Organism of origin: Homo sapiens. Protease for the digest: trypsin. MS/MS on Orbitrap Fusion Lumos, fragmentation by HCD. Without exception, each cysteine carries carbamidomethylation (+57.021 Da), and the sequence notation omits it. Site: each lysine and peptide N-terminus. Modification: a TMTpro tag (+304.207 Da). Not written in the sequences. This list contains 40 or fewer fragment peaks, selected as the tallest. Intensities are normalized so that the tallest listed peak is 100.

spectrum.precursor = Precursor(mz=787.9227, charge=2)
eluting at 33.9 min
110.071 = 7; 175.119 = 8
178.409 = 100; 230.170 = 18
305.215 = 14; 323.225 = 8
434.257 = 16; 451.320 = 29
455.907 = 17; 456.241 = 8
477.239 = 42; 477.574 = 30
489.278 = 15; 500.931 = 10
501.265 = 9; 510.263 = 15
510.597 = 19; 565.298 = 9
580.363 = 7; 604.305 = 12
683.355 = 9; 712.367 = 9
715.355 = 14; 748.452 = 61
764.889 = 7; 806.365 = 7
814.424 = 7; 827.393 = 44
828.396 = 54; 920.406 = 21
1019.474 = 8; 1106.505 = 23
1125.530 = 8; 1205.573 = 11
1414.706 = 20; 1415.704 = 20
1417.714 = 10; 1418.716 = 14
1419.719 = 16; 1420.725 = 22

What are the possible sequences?
EMFDPAEK [99%]

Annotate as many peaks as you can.
tag ion = 305.215, b1 = 434.257, y1 = 451.320, b2 = 565.298, y2 = 580.363, b3 = 712.367, y4 = 748.452, b4 = 827.393, b7-H2O = 1106.505